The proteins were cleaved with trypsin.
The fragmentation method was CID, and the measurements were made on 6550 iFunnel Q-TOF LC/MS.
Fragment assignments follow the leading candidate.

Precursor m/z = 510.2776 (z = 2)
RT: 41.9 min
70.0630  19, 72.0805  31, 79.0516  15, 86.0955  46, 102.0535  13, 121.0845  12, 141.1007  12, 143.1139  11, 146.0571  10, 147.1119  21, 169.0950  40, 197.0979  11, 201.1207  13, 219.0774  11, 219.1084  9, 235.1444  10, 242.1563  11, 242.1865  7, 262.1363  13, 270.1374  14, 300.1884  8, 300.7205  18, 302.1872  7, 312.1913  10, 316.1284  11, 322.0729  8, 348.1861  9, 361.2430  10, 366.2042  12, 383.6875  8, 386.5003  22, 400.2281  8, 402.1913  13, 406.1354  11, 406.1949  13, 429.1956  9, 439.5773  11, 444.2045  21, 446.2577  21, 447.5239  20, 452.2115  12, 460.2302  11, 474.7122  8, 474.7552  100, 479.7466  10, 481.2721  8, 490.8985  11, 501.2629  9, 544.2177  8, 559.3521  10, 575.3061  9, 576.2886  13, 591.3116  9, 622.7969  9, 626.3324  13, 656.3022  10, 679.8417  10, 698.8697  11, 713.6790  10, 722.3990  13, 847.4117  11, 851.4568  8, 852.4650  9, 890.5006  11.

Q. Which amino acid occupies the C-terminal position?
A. It is lysine (K).

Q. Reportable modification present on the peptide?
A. No, nothing to report.

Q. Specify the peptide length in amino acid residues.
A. The peptide is 9 residues long.

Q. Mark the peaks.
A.
  147.1119 y1 +K
  262.1363 y2 +D
  446.2577 y4 +AL
  559.3521 y5 +L
  722.3990 y6 +Y
  851.4568 y7 +E
  474.7552 y8++ +P
  169.0950 b2 +AP
  141.1007 a2
  501.2629 precursor-H2O++
  406.1949 internal-EYL
  70.0630 immonium P
  86.0955 immonium L/I
  102.0535 immonium E

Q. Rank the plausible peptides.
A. APEYLALDK
Match confidence: almost certain

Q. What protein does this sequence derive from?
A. Intracellular protease 1 (L484_006467, W9S280, Morus notabilis), residues 286 to 294.